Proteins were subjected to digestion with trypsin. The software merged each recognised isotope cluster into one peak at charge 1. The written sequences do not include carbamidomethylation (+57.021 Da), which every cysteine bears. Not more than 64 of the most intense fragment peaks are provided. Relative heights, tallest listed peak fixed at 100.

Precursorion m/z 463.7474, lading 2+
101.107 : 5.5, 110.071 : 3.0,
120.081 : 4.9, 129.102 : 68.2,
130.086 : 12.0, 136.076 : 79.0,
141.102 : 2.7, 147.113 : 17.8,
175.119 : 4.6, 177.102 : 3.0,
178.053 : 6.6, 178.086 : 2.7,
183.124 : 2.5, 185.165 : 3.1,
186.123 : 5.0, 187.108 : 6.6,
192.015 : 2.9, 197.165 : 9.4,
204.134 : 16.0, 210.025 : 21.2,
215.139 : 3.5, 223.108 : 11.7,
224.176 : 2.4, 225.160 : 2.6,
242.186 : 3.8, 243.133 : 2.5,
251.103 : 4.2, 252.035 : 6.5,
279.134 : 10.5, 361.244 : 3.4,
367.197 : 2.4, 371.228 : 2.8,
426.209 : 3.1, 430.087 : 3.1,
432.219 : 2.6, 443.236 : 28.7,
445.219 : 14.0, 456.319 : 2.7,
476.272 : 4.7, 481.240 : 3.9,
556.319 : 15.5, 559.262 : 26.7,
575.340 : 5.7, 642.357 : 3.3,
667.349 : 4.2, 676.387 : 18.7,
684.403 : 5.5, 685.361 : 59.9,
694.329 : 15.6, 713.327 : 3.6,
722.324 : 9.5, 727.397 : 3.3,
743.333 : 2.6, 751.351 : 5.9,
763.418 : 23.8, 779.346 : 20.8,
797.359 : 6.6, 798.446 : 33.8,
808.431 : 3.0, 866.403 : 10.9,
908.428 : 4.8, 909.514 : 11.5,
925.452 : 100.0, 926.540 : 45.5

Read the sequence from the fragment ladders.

The precursor ion (m/z 463.7474, charge 2+) has a neutral mass of 925.480 Da.

The y series goes from the C-terminus, and its starting value is water plus a proton (19.018):
y1 147.113: +128.095 = K
y3 361.244: +214.131 = a gap consistent with L/I + T
y4 476.272: +115.028 = D
y5 575.340: +99.068 = V
y6 676.387: +101.047 = T
y7 763.418: +87.031 = S
Beyond the last y ion, up to the whole peptide (MH+): 163.07 = Y

Partial sequence: YSTVD[214.131 Da]K.

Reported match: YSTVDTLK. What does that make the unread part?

214.131: TL, 214.132 by calculation
Total: 925.476 Da calculated, 925.480 Da from the precursor.

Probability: 0.90
Peak identities: 147.113 y1, 361.244 y3, 476.272 y4, 575.340 y5, 676.387 y6, 763.418 y7, 251.103 b2, 129.102 y1-H2O, 130.086 y1-NH3, 242.186 y2-H2O, 223.108 a2, 101.107 imm(K), 136.076 imm(Y)